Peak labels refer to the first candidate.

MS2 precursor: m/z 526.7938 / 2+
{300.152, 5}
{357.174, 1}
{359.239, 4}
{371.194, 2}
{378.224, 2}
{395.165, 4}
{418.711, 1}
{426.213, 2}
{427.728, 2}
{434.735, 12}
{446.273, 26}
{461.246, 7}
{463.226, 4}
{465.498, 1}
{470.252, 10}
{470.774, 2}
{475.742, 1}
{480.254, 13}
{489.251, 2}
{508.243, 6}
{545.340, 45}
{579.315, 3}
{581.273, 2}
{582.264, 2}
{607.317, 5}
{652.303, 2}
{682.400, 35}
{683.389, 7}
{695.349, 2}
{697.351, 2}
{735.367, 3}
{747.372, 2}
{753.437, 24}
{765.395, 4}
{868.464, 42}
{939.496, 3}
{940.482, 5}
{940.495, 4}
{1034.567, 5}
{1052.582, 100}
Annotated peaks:
300.152 → b3+
359.239 → y3+
371.194 → b4+
395.165 → internal-ADAH
434.735 → y8++
446.273 → y4+
461.246 → y9-H2O++
470.252 → y9++
480.254 → a5+
508.243 → b5+
545.340 → y5+
607.317 → b6+
682.400 → y6+
747.372 → b8-H2O+
753.437 → y7+
765.395 → b8+
868.464 → y8+
939.496 → y9+
1052.582 → precursor+
Call: LADAHVSALR
Confidence: 0.99
Precursor error: -4.2 ppm; Matched intensity: 86%; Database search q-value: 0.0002; Protein's organism: Caulobacter vibrioides; Peptide ends: one end was not made by the enzyme; Residues the ladder does not order: L9-R10

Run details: Species: Caulobacter vibrioides NA1000. Sample conditions: strain: NA1000; medium: PYE. enzyme=trypsin. The experiment used timsTOF Pro as its mass spectrometer.